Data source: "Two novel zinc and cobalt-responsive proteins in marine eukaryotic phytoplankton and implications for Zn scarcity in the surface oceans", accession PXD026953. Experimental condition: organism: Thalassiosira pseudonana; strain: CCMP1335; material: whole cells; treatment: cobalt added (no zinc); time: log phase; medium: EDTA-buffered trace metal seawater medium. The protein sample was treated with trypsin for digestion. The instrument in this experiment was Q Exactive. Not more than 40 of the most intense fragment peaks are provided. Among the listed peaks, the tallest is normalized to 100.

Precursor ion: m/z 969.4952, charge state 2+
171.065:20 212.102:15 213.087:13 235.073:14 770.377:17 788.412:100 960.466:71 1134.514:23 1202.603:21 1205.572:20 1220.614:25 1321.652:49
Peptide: VGLSM(+15.99)LTFLGDPNSELTK, 0.60
Peaks accounted for:
  212.10 internal-PN
  213.09 internal-DP
  235.07 internal-SM(+15.99)
  788.41 y7
  960.47 y9
  1202.60 y11-H2O
  1220.61 y11
  1321.65 y12